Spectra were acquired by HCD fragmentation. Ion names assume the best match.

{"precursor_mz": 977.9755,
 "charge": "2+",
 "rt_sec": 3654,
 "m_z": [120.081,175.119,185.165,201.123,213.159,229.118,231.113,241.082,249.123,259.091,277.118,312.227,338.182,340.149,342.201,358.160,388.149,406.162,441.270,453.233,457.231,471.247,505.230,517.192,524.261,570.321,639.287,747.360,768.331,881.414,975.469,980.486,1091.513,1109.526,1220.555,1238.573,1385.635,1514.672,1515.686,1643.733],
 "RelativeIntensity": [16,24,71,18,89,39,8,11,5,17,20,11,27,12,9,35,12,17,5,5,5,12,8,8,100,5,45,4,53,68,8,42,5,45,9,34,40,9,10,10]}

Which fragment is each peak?
120.081 [imm. F]; 175.119 [y1]; 185.165 [a2]; 201.123 [int. VE-CO]; 213.159 [b2]; 229.118 [int. VE]; 241.082 [int. EE-H2O]; 249.123 [int. EF-CO]; 259.091 [int. EE]; 277.118 [int. EF]; 312.227 [b3]; 338.182 [y2]; 340.149 [int. VEE-H2O]; 342.201 [int. LVE]; 358.160 [int. VEE]; 388.149 [int. EEF-H2O]; 406.162 [int. EEF]; 441.270 [b4]; 457.231 [int. VIED]; 471.247 [int. LVEE]; 505.230 [int. VEEF]; 524.261 [y3]; 639.287 [y4]; 768.331 [y5]; 881.414 [y6]; 975.469 [b8]; 980.486 [y7]; 1091.513 [y8-H2O]; 1109.526 [y8]; 1220.555 [y9-H2O]; 1238.573 [y9]; 1385.635 [y10]; 1514.672 [y11]; 1515.686 [y11 13C]; 1643.733 [y12]

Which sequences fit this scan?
{"VLVEEFEEVIEDWYR": "almost certain"}

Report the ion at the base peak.
At m/z 524.261 the ion is y3, which denotes the last 3 residues (WYR), charge 1+.

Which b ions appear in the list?
b2, b3, b4 and b8.